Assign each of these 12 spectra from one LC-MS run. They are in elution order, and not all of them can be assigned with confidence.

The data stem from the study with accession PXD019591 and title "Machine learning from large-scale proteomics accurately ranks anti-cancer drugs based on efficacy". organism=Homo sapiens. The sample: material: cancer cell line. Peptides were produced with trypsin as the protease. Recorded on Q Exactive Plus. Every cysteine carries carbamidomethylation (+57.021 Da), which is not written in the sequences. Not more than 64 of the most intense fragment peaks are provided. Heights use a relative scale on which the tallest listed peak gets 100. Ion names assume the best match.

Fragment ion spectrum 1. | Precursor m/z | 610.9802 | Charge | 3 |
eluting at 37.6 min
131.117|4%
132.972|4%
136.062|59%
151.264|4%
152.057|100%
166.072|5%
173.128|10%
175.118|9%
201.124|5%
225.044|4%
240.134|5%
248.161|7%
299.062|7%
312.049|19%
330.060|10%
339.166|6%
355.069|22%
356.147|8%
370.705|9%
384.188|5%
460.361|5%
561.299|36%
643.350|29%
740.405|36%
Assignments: no ion series assigned
Peptide candidates: unassigned

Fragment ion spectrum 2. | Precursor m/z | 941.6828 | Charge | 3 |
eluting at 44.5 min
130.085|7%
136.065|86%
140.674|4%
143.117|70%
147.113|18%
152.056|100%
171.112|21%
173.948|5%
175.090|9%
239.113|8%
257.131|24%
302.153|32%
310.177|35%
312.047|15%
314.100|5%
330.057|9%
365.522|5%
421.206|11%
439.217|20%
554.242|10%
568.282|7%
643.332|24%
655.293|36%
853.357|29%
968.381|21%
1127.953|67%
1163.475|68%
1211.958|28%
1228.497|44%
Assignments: [(147.11, "y1 +K"), (310.18, "y2 +Y"), (439.22, "y3 +E"), (554.24, "y4 +D"), (655.29, "y5 +T"), (171.11, "b2 +GL"), (302.15, "b3 +M"), (643.33, "b7"), (130.09, "y1-NH3"), (421.21, "y3-H2O"), (853.36, "y7-H3PO4"), (968.38, "y8-H3PO4"), (143.12, "a2")]
Peptide candidates:
* GLMAGGRPEGQYS[+79.9663]EDEDT[+79.9663]DTDEYK: 55%
* GLMAGGRPEGQY[+79.9663]SEDEDT[+79.9663]DTDEYK: 30%
Localization is not certain.
Organism: Homo sapiens

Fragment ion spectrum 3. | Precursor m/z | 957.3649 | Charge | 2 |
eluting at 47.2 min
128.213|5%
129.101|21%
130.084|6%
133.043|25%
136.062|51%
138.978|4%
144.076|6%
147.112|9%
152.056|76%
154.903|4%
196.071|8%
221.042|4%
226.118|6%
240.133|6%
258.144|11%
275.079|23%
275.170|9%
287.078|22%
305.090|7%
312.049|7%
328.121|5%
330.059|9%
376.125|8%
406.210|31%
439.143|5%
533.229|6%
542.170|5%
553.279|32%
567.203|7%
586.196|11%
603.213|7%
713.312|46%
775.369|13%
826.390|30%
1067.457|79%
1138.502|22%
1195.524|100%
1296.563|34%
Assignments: [(147.11, "y1 +K"), (275.17, "y2 +Q"), (406.21, "y3 +M"), (553.28, "y4 +F"), (713.31, "y5 +C"), (826.39, "y6 +I"), (305.09, "b3 +GSC"), (129.10, "y1-H2O"), (130.08, "y1-NH3"), (258.14, "y2-NH3"), (1067.46, "y9-H3PO4"), (1138.50, "y10-H3PO4"), (1195.52, "y11-H3PO4"), (1296.56, "y12-H3PO4"), (287.08, "b3-H2O"), (603.21, "b6-H2O"), (275.08, "internal CN"), (376.13, "internal CNT"), (439.14, "internal CFM"), (567.20, "internal CFMQ"), (133.04, "imm C(cam)")]
Peptide candidates:
* GSCNTTGAGS[+79.9663]DICFMQK: 99%
Formula: C72H117N22O31PS3 | Calculated monoisotopic mass: 1912.7155 Da | Bonds covered: 7 of 16 | Organism: Homo sapiens

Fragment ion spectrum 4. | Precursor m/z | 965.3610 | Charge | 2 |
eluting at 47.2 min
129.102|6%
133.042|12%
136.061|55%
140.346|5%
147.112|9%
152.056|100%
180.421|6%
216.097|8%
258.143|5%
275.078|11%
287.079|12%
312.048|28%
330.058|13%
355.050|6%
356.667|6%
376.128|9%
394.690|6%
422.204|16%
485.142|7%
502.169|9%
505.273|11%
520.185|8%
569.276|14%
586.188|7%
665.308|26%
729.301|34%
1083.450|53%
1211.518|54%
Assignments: [(147.11, "y1 +K"), (422.20, "y3 +M[+15.9949]Q"), (569.28, "y4 +F"), (729.30, "y5 +C"), (520.19, "b5"), (129.10, "y1-H2O"), (258.14, "y2-NH3"), (505.27, "y4-CH4SO"), (665.31, "y5-CH4SO"), (1083.45, "y9-H3PO4"), (1211.52, "y11-H3PO4"), (287.08, "b3-H2O"), (502.17, "b5-H2O"), (376.13, "internal CNT"), (133.04, "imm C(cam)")]
Peptide candidates:
* GSCNTTGAGS[+79.9663]DICFM[+15.9949]QK: 90%
Formula: C72H117N22O32PS3 | Calculated monoisotopic mass: 1928.7104 Da | Bonds covered: 5 of 16 | Organism: Homo sapiens

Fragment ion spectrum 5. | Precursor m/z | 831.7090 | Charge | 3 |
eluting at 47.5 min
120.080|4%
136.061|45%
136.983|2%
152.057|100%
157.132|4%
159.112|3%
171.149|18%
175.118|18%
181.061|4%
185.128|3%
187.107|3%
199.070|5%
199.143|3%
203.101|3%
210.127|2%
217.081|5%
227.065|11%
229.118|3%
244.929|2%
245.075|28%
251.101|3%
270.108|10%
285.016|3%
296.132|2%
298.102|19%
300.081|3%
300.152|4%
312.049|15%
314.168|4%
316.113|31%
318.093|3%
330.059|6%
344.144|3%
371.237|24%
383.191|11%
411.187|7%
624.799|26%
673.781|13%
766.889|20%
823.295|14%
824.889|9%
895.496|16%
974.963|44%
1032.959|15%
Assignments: [(175.12, "y1 +R"), (371.24, "y3 +PV"), (824.89, "y16^2"), (1032.96, "y20^2"), (245.08, "b2 +ED"), (316.11, "b3 +A"), (895.50, "y9-H3PO4"), (227.07, "b2-H2O"), (298.10, "b3-H2O"), (411.19, "b4-H2O"), (217.08, "a2"), (296.13, "internal HAS"), (300.08, "internal DDS-H2O"), (300.15, "internal DAL"), (318.09, "internal DDS"), (344.14, "internal LDD")]
Peptide candidates:
* EDALDDSVSSSSVHASPLASS[+79.9663]PVR: 50%
* EDALDDSVSSSSVHAS[+79.9663]PLASSPVR: 25%
* EDALDDSVSSSSVHASPLAS[+79.9663]SPVR: 15%
Localization is not certain.

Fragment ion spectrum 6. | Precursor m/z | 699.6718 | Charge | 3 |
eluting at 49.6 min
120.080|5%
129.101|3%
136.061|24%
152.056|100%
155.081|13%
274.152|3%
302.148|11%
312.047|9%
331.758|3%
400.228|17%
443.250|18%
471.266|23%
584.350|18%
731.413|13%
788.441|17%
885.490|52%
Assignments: [(400.23, "y4"), (471.27, "y5 +A"), (584.35, "y6 +L"), (731.41, "y7 +F"), (788.44, "y8 +G"), (885.49, "y9 +P"), (443.25, "y9^2"), (155.08, "internal PG"), (302.15, "internal PGF"), (120.08, "imm F")]
Peptide candidates:
* KTSLDVS[+79.9663]NSAEPGFLAPGAR: 25%
* KTSLDVSNS[+79.9663]AEPGFLAPGAR: 25%
* KTS[+79.9663]LDVSNSAEPGFLAPGAR: 20%
* KT[+79.9663]SLDVSNSAEPGFLAPGAR: 15%
Localization is not certain.
Organism: Homo sapiens

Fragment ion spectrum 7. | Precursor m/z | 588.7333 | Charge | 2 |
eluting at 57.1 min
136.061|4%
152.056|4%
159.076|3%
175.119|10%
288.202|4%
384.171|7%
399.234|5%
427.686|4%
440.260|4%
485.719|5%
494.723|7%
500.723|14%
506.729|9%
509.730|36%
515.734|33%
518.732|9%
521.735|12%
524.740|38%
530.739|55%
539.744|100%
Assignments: no ion series assigned
Peptide candidates: unidentified

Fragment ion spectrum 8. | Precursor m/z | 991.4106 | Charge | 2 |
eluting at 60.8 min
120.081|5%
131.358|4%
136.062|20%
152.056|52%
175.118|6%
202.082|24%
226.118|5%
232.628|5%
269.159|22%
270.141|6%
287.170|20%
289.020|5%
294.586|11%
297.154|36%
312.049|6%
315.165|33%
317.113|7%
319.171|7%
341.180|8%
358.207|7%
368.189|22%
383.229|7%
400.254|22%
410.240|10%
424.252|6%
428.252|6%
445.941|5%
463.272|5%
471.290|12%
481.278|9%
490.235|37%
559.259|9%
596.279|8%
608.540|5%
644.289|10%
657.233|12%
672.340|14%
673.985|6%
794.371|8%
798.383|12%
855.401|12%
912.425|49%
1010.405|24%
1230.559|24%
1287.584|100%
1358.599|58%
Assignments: [(175.12, "y1 +R"), (319.17, "y3 +GS"), (490.24, "y6 +GGG"), (657.23, "y7 +S[+79.9663]"), (202.08, "b3 +GGS"), (315.17, "b4 +L"), (428.25, "b5 +L"), (559.26, "y7-H3PO4"), (672.34, "y8-H3PO4"), (1010.41, "y12-H3PO4"), (297.15, "b4-H2O"), (410.24, "b5-H2O"), (481.28, "b6-H2O"), (287.17, "a4"), (400.25, "a5"), (120.08, "imm F")]
Peptide candidates:
* GGSLLAGGGGFGGGS[+79.9663]LS[+79.9663]GGGGSR: 90%
Formula: C74H122N26O34P2 | Calculated monoisotopic mass: 1980.8092 Da | Bonds covered: 7 of 22 | Organism: Homo sapiens

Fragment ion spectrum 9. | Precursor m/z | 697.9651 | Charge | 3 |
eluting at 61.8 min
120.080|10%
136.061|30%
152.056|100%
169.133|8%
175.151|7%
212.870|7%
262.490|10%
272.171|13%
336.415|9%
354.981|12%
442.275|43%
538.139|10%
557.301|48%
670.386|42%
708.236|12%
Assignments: [(272.17, "y2 +PR"), (442.28, "y4 +AV"), (557.30, "y5 +D"), (670.39, "y6 +L")]
Peptide candidates:
* AGM[+15.9949]SSNQSIS[+79.9663]S[+79.9663]PVLDAVPR: 15%
* AGM[+15.9949]SSNQS[+79.9663]ISS[+79.9663]PVLDAVPR: 10%
* AGM[+15.9949]S[+79.9663]SNQSISS[+79.9663]PVLDAVPR: 5%
* AGM[+15.9949]SS[+79.9663]NQSISS[+79.9663]PVLDAVPR: 5%
Localization is not certain.

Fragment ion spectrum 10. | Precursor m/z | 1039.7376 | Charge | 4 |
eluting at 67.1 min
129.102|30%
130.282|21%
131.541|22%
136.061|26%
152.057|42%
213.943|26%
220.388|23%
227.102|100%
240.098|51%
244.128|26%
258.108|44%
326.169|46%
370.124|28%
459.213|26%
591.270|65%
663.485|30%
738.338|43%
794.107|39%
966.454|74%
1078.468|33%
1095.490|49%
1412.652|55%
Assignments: [(591.27, "y5"), (738.34, "y6 +F"), (966.45, "y8 +DL"), (1095.49, "y9 +E"), (1078.47, "y18^2"), (258.11, "b2 +EQ"), (129.10, "y1-H2O"), (244.13, "y2-NH3"), (459.21, "y4-NH3"), (240.10, "b2-H2O"), (227.10, "internal PE"), (326.17, "internal PEV")]
Peptide candidates:
* EQLSAQELMESGLQIQKSPEPEVLS[+79.9663]TQEDLFDQSNK: 25%
* EQLSAQELMESGLQIQKS[+79.9663]PEPEVLSTQEDLFDQSNK: 20%
* EQLS[+79.9663]AQELMESGLQIQKSPEPEVLSTQEDLFDQSNK: 5%
Localization is not certain.

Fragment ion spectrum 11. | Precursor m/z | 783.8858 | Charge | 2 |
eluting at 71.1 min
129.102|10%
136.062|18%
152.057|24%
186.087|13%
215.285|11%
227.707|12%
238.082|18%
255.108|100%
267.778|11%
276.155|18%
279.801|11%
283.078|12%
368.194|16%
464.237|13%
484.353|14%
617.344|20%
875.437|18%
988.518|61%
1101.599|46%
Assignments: [(276.16, "y2 +EK"), (617.34, "y5 +LDL"), (875.44, "y7 +EE"), (988.52, "y8 +L"), (1101.60, "y9 +L"), (186.09, "b2 +NA"), (129.10, "y1-H2O"), (255.11, "b3-H3PO4"), (368.19, "b4-H3PO4")]
Peptide candidates:
* NAS[+79.9663]ILLEELDLEK: 99%
Formula: C65H112N15O27P | Calculated monoisotopic mass: 1565.7590 Da | Bonds covered: 6 of 12 | Organism: Homo sapiens

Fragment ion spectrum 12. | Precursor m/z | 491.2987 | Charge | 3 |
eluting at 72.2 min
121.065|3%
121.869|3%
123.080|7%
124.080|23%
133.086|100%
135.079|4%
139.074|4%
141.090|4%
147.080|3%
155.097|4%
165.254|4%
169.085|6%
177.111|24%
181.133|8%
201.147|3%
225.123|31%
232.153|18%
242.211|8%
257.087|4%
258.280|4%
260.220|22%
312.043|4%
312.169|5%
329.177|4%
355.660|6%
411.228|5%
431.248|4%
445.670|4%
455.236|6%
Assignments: no ion series assigned
Peptide candidates: none found